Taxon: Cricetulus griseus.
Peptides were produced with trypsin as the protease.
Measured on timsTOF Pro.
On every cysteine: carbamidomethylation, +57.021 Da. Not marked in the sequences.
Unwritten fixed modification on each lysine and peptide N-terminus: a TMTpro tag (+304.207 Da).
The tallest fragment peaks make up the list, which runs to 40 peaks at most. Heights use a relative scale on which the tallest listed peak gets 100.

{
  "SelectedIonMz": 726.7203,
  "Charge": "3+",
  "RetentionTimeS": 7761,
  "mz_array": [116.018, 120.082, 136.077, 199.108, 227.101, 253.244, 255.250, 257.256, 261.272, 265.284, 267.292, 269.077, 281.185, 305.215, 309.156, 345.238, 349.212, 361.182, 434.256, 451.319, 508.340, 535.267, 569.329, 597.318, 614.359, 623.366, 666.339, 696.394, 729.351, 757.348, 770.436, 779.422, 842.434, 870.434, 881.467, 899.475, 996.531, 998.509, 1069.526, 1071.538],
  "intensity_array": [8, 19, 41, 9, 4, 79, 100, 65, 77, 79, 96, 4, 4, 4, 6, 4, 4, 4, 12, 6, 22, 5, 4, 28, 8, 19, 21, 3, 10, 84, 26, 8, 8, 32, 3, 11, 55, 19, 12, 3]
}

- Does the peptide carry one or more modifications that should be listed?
  No, nothing to report.

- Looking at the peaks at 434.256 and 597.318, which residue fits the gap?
  With a residue mass of 163.063, tyrosine (Y) matches the gap of 163.062.

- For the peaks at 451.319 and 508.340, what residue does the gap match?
  Gap: 57.021 | Match: glycine (G) | Residue mass: 57.021

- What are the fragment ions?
  b3 757.348 | y6 996.531 | immonium Y 136.077 | b4 870.434 | b2 597.318 | y4 770.436 | y2 508.340 | y3 623.366 | immonium F 120.082 | b1 434.256 | b6 1069.526 | y5 899.475 | a3 729.351 | int(PE-CO) 199.108 | a4 842.434 | y1 451.319 | a2 569.329 | int(PE) 227.101 | whole tag 305.215 | y5-H2O 881.467

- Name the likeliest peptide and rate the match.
  EYCIQALPEFDGK [very high]

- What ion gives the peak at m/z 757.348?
  Assignment for m/z 757.348: b3, i.e. the first 3 residues (EYC), charge 1+.

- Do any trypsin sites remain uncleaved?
  The peptide contains none.

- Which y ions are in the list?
  y1, y2, y3, y4, y5 and y6.